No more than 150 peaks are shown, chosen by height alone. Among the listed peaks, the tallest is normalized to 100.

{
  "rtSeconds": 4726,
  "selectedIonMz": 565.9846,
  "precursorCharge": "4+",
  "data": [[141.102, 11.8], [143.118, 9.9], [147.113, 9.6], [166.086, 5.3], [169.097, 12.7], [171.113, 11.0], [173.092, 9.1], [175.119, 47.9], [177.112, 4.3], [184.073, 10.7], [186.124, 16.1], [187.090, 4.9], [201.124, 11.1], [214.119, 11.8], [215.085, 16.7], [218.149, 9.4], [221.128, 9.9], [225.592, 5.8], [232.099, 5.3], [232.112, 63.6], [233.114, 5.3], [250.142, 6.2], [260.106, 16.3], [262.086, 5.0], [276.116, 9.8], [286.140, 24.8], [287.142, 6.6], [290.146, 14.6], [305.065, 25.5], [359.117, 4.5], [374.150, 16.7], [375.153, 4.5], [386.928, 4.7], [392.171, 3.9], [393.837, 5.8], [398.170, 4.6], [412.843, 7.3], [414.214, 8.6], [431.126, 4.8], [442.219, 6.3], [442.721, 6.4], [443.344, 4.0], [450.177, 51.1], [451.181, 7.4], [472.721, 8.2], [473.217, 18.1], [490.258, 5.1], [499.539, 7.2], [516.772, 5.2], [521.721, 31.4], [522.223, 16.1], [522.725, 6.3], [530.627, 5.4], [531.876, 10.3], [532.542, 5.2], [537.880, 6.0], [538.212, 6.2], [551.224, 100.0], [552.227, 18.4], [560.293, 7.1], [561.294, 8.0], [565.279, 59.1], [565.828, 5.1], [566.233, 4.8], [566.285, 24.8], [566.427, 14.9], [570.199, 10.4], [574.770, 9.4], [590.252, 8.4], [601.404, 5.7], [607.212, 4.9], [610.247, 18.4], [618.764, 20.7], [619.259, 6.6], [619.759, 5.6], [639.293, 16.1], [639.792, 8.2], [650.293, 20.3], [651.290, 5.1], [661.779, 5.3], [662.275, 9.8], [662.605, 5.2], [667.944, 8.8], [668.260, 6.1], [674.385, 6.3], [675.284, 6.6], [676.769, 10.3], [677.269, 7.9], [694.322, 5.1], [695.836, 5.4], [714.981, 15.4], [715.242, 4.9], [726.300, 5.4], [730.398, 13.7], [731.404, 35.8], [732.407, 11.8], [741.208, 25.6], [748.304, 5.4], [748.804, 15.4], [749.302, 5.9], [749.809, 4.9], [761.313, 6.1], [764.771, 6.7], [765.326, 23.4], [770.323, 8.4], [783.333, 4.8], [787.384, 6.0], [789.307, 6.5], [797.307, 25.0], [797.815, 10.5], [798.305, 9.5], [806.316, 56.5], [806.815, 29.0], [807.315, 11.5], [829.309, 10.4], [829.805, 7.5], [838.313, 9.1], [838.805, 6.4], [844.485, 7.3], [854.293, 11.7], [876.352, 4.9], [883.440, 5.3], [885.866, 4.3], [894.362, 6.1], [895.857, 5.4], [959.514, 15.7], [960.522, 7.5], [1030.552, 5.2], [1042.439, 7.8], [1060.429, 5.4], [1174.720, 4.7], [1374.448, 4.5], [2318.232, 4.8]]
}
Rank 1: C[Carbamidomethyl]VNVIFVGDHGMEDVTC[Carbamidomethyl]DR with a calcium ion in place of two protons (+37.947 Da) (unlocalised)
How sure: strong, 90%
Protein's organism: Mus musculus
Matched peaks: 175.119 (y(1)), 186.124 (int VN-CO), 201.124 (int VT), 214.119 (int VN), 225.592 (y(3)²⁺), 232.112 (a(2)), 233.114 (a(2) isotope), 260.106 (b(2)), 262.086 (int TC[Carbamidomethyl]), 276.116 (y(4)²⁺), 290.146 (y(2)), 374.150 (b(3)), 375.153 (b(3) isotope), 450.177 (y(3)), 451.181 (y(3) isotope), 473.217 (b(4)), 551.224 (y(4)), 552.227 (y(4) isotope), 590.252 (b(10)²⁺), 610.247 (y(10)²⁺), 618.764 (b(11)²⁺), 650.293 (y(5)), 651.290 (y(5) isotope), 667.944 (y(17)³⁺), 675.284 (b(12)-H2O²⁺), 715.242 (y(12)²⁺), 748.804 (b(13)²⁺), 749.302 (b(13)²⁺ isotope), 749.809 (b(13)²⁺ 2nd isotope), 764.771 (y(13)²⁺), 765.326 (y(6)), 797.307 (b(14)-H2O²⁺), 797.815 (b(14)-H2O²⁺ isotope), 806.316 (b(14)²⁺), 806.815 (b(14)²⁺ isotope), 807.315 (b(14)²⁺ 2nd isotope), 829.309 (y(14)-H2O²⁺), 829.805 (y(14)-H2O²⁺ isotope), 838.313 (y(14)²⁺), 876.352 (y(7)-H2O), 894.362 (y(7)), 1042.439 (b(9))

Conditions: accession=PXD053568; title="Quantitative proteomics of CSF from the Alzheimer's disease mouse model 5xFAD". Biological source: Mus musculus. Sample conditions: material: cerebrospinal fluid. For digestion, trypsin was used. Fragment spectra were generated by HCD and measured on Q Exactive HF.